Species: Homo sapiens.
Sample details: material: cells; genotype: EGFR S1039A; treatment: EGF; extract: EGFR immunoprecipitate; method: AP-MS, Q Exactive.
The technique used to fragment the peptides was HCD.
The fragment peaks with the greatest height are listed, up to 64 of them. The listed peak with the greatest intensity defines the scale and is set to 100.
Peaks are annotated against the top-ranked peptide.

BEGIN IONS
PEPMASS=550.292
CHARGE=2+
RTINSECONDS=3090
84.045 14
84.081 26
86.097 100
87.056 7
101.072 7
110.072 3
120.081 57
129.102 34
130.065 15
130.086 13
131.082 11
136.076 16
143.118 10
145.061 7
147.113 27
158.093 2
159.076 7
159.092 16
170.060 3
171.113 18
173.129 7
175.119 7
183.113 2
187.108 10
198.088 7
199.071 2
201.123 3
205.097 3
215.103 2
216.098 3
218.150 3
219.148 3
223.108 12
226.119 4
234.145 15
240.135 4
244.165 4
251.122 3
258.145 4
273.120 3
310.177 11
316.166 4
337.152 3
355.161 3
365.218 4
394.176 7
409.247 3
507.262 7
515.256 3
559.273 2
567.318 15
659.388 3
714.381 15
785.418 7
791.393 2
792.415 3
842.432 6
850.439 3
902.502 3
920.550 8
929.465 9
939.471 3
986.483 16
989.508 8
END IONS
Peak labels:
m/z 147.113: y1 +K
m/z 310.177: y2 +Y
m/z 409.247: y3 +V
m/z 567.318: y5 +GT
m/z 714.381: y6 +F
m/z 785.418: y7 +A
m/z 842.432: y8 +G
m/z 929.465: y9 +S
m/z 986.483: y10 +G
m/z 171.113: b2 +LG
m/z 258.145: b3 +S
m/z 129.102: y1-H2O
m/z 130.086: y1-NH3
m/z 240.135: b3-H2O
m/z 515.256: b6-H2O
m/z 143.118: a2
m/z 131.082: int(GT-CO)
m/z 145.061: int(GS)
m/z 159.076: int(GT)
m/z 173.129: int(TV-CO)
m/z 183.113: int(TV-H2O)
m/z 198.088: int(SGA-H2O)
m/z 201.123: int(TV)
m/z 205.097: int(FG)
m/z 216.098: int(SGA)
m/z 273.120: int(GSGA)
m/z 84.081: imm. K-NH3
m/z 86.097: imm. L/I
m/z 120.081: imm. F
m/z 136.076: imm. Y
Peptide candidates:
1) LGSGAFGTVYK	0.99
Modified residues: none | Share of listed intensity explained: 70% | Precursor neutral mass: 1098.569 Da | Order not fixed by the main ion series: G7-T8